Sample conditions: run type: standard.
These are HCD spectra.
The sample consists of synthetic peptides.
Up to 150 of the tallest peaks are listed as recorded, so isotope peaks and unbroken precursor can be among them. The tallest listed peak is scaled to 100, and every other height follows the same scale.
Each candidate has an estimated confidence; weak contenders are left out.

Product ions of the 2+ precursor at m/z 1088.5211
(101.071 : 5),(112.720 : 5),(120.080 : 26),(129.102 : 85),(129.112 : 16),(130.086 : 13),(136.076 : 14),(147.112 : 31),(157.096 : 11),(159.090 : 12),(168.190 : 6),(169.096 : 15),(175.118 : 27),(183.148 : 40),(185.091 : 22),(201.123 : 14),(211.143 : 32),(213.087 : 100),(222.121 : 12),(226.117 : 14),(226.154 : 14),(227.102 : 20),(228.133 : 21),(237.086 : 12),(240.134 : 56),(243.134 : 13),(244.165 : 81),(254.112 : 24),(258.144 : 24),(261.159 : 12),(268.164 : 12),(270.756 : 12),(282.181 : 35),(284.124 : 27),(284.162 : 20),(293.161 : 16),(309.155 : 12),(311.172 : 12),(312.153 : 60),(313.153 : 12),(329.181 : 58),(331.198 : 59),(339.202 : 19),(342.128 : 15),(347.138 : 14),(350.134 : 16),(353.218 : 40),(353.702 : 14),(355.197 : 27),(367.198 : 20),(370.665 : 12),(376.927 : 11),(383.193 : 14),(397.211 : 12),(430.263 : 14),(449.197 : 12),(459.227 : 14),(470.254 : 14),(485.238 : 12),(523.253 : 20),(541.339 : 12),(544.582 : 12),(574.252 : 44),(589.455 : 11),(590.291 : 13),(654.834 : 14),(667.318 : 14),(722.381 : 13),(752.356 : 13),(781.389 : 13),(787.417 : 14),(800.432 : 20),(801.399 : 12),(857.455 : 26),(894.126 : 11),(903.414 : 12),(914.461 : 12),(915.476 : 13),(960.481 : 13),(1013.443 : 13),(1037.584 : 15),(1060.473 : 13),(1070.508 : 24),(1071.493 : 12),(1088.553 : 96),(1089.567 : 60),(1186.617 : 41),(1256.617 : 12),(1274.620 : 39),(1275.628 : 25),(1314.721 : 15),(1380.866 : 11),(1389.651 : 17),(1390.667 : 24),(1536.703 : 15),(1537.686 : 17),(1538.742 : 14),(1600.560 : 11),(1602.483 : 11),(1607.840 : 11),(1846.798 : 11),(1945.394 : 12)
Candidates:
1. EKAPDVFDWGSSGPLC(cam)VSPK | very high, 99%
Calculated mass: 2175.0307 Da
Precursor error: -1.4 ppm
Explained intensity: 43%
Cleavages seen: 12 of 19
Measured neutral mass: 2175.028 Da
Fragment ions:
147.112  y1
244.165  y2
331.198  y3
430.263  y4
590.291  y5
800.432  y7
857.455  y8
1274.620  y12
1389.651  y13
1536.703  y14
258.144  b2
329.181  b3
129.102  y1-18
130.086  y1-17
226.154  y2-18
1256.617  y12-18
240.134  b2-18
311.172  b3-18
312.153  b3-17
523.253  b5-18
1070.508  b9-18
1071.493  b9-17
268.164  internal GPL
284.124  internal APD
284.162  internal VSP
347.138  internal C(cam)VS
355.197  internal SGPL
383.193  internal APDV
574.252  internal PDVFD
120.080  F immonium
159.090  W immonium
1275.628  y12+i
1390.667  y13+i